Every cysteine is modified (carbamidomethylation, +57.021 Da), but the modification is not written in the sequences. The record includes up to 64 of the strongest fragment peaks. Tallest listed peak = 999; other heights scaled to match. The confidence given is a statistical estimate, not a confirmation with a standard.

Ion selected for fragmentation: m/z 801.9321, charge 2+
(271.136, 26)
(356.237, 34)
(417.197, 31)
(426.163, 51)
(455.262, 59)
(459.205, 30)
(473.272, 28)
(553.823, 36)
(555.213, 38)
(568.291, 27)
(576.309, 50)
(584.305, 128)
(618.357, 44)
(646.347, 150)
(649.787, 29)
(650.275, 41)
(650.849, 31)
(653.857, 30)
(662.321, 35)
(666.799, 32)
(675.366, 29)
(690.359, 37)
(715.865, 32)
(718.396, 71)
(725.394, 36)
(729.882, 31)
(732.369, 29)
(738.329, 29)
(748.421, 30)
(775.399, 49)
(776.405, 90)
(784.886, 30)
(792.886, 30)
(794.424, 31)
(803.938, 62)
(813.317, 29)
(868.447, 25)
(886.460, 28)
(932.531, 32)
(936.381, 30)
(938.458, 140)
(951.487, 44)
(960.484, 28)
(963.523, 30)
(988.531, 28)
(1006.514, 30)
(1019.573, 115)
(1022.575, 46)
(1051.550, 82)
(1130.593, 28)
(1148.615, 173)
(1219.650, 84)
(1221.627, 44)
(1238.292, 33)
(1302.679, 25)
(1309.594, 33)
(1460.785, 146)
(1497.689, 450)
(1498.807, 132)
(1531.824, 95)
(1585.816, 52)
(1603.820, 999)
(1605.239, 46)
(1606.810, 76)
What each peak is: y6 at 718.396 | y7 +K(hib) at 932.531 | y8 +S at 1019.573 | y9 +E at 1148.615 | y10 +A at 1219.650 | y12 +QL at 1460.785 | y13 +A at 1531.824 | b3 +AAQ at 271.136 | b5 +LA at 455.262 | b6 +E at 584.305 | y9-H2O at 1130.593 | b8-NH3 at 868.447
Match: AAQLAESK(hib)TDELIK
Confidence: fairly confident, 90%
Modified residues: hydroxyisobutyrylation on K8 | Elemental formula: C69H119N17O26 | Mass error: -1.0 ppm | Source protein: Wings apart-like protein homolog (Wapl, Q65Z40) | Position in protein: 1056-1069 | Taxon: Mus musculus | Residues whose order the peaks leave open: T9-K14

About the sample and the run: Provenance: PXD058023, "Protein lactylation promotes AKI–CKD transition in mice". The sample material stems from Mus musculus. Experimental condition: material: kidney. The protease here was trypsin. Acquired on timsTOF Pro. Fragment peaks have been charge-reduced to 1+ wherever their charge could be determined.